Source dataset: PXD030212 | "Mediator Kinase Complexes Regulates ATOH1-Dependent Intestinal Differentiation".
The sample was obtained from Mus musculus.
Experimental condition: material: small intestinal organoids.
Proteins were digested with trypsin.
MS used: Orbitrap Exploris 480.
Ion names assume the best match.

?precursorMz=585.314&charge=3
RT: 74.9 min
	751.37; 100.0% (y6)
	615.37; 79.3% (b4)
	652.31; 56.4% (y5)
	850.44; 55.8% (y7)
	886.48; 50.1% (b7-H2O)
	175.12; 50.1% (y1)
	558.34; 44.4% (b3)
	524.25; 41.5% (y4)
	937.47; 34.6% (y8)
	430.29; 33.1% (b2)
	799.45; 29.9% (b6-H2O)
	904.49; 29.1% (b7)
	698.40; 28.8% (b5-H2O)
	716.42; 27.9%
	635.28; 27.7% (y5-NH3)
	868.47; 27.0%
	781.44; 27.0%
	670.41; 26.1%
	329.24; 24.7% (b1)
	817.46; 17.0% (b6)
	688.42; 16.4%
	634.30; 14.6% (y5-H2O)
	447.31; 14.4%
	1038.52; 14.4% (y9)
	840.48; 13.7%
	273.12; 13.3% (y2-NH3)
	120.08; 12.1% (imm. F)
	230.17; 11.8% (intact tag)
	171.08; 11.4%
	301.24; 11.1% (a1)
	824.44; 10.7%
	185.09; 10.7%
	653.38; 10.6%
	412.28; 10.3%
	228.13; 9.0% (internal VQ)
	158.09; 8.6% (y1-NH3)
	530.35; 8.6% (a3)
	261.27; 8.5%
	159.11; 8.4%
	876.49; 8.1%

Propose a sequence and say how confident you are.
#1 (tmt)-VTQGTTSVVQSFN(deam)R	0.99

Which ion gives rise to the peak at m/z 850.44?
Peak at m/z 850.44, assigned y7: the last 7 residues (VVQSFNR), charge 1+.